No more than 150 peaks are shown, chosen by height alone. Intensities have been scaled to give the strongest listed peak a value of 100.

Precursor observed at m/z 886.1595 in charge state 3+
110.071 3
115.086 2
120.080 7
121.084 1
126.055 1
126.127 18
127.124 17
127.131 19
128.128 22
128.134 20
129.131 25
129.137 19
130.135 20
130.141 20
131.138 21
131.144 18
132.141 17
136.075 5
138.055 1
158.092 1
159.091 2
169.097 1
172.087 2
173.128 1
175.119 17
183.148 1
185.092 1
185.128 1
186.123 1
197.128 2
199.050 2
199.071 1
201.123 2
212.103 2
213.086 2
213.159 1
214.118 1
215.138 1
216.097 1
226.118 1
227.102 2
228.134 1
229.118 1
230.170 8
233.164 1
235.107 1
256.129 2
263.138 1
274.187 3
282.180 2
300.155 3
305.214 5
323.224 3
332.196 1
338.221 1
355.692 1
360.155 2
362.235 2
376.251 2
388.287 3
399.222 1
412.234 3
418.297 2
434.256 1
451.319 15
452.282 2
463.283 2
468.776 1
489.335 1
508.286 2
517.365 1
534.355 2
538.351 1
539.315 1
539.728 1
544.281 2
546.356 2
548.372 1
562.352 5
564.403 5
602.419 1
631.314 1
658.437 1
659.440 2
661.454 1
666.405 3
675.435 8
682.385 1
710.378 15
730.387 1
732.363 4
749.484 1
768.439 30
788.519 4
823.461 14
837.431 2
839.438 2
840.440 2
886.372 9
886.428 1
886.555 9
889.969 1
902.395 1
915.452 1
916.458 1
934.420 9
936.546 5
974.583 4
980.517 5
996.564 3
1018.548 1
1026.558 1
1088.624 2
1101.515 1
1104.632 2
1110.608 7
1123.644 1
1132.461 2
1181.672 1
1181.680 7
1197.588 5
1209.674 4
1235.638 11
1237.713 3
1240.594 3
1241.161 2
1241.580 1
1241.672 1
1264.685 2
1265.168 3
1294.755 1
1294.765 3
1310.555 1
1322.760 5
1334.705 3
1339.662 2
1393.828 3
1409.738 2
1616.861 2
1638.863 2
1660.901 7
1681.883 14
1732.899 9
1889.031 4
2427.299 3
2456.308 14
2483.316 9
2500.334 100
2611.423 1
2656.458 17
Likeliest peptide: [TMTpro]-GTVLLADNVIVPGTPDFLAYVR with a sodium ion in place of a proton (+21.982 Da) (unlocalised) (prob. 0.90)
Taxon: Mus musculus
Peak annotations:
* 175.119 = y1+ +R
* 274.187 = y2+ +V
* 508.286 = y4+ +AY
* 768.439 = y6+ +FL
* 980.517 = y8+ +PD
* 1235.638 = y11+ +PGT
* 1334.705 = y12+ +V
* 1660.901 = y15+ +NVI
* 362.235 = b1+ +[TMTpro]-G
* 463.283 = b2+ +T
* 562.352 = b3+ +V
* 675.435 = b4+ +L
* 788.519 = b5+ +L
* 996.564 = b7+ +AD[Cation:Na]
* 1110.608 = b8+ +N
* 1209.674 = b9+ +V
* 1322.760 = b10+ +I
* 1889.031 = b16+
* 158.092 = y1-NH3+
* 534.355 = a3+
* 1181.680 = a9+
* 1294.765 = a10+
* 2656.458 = p+
* 256.129 = int(PGT)
* 332.196 = int(FLA)
* 360.155 = int(PDF)
* 120.080 = immonium F
* 136.075 = immonium Y
* 305.214 = tag ion
* 126.127 = reporter ion
* 127.124 = reporter ion
* 127.131 = reporter ion
* 128.128 = reporter ion
* 128.134 = reporter ion
* 129.131 = reporter ion
* 129.137 = reporter ion
* 130.135 = reporter ion
* 130.141 = reporter ion
* 131.138 = reporter ion
* 131.144 = reporter ion
* 132.141 = reporter ion
* 121.084 = immonium F iso1

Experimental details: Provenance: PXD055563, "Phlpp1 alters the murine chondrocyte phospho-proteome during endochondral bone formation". The origin of the sample is Mus musculus. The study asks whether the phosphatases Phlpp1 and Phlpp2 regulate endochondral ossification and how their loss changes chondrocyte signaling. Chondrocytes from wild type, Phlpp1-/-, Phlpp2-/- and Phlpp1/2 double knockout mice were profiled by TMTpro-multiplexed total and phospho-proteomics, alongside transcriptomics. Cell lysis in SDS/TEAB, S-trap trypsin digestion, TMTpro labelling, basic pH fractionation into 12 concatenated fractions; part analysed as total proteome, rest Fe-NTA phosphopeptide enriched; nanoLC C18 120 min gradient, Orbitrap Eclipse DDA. Sample conditions: material: chondrocytes; extract: total protein (unenriched); fraction: 01. The peptides come from proteins digested with trypsin.